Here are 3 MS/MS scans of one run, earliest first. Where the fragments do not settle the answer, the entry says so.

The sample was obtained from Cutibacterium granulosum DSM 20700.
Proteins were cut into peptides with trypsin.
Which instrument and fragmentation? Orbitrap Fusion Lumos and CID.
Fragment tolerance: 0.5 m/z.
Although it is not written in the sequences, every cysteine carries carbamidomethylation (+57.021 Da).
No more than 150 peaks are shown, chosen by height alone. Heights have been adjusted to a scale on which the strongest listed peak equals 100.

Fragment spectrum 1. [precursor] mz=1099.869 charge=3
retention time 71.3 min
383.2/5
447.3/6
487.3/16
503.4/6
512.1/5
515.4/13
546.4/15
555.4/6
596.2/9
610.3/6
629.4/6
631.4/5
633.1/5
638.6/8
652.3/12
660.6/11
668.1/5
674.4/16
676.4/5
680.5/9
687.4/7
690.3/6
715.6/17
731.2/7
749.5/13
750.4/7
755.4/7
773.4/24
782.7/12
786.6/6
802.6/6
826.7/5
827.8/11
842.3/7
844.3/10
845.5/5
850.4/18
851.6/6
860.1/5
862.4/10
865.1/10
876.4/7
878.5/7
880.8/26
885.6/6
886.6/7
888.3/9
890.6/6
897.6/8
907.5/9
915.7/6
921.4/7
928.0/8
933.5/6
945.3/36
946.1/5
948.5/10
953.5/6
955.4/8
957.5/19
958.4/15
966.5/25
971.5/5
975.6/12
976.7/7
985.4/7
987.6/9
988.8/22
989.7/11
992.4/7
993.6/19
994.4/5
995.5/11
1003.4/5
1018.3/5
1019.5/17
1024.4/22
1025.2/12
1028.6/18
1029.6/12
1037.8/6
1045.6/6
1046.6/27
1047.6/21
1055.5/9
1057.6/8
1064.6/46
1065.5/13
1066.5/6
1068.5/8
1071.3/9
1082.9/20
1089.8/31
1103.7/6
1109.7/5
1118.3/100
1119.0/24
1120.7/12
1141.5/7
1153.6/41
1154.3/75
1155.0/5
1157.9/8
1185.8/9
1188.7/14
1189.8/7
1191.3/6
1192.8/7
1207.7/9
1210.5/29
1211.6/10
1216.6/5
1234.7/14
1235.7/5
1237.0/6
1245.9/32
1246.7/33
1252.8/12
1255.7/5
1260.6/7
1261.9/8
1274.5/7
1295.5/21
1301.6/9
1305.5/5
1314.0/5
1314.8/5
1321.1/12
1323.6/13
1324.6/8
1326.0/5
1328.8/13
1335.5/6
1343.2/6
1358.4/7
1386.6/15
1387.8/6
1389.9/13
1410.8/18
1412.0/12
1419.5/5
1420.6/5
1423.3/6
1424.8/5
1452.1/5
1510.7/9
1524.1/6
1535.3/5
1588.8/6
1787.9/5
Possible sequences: no confident match

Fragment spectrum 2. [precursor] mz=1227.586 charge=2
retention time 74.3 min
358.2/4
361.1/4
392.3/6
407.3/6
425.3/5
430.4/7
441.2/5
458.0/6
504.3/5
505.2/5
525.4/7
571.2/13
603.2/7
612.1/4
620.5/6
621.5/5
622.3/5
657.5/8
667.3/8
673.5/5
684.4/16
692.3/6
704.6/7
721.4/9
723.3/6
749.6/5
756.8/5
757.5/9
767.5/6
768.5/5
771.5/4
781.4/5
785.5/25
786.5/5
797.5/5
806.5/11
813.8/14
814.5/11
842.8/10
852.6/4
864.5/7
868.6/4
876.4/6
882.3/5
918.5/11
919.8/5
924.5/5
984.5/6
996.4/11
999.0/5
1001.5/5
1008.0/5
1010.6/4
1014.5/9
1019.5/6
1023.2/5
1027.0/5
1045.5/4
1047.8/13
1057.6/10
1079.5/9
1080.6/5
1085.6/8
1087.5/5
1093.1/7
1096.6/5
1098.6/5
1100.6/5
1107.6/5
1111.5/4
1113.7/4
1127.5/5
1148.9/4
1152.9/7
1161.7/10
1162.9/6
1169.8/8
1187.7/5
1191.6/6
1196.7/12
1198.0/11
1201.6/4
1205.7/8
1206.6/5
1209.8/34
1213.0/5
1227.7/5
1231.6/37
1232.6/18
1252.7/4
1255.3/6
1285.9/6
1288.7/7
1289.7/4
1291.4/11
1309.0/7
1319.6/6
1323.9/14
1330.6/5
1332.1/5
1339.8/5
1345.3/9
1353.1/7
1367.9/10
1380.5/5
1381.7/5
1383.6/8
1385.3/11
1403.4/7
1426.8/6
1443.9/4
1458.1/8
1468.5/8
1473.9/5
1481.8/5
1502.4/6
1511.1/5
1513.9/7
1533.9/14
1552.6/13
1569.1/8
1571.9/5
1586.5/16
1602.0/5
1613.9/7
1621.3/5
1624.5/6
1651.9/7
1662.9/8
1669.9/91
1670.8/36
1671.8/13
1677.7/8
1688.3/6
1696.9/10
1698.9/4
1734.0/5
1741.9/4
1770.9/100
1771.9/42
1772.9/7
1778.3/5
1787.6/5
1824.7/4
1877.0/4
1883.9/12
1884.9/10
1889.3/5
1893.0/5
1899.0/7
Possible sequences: unidentified

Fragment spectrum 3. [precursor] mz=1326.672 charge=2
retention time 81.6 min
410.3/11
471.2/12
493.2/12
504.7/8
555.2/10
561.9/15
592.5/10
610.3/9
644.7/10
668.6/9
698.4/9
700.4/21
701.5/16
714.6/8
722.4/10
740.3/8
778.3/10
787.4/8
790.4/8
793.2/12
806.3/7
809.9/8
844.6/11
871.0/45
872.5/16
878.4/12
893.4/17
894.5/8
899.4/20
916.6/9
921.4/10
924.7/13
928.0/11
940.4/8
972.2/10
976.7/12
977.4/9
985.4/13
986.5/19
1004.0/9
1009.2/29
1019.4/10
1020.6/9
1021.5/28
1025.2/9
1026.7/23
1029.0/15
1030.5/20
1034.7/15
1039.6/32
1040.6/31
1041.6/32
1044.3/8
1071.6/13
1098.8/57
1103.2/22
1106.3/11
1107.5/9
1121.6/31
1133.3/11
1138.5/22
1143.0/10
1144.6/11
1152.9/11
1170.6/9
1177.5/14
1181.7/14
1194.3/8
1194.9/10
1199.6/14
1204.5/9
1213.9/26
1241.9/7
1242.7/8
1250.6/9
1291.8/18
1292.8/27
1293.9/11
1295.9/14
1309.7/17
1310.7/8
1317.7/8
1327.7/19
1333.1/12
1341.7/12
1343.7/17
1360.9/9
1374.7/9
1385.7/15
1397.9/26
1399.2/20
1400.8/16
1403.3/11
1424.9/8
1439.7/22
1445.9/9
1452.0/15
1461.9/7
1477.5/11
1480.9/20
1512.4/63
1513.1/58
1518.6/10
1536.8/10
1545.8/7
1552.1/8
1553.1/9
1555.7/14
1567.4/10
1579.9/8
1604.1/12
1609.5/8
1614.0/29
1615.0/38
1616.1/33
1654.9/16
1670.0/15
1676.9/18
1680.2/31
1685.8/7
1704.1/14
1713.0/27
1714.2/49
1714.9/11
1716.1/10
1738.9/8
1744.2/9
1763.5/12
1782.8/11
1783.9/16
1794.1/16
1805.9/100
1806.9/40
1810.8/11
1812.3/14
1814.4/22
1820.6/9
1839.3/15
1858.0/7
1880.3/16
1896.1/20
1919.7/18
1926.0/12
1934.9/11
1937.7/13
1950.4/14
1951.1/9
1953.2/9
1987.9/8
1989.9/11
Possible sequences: unidentified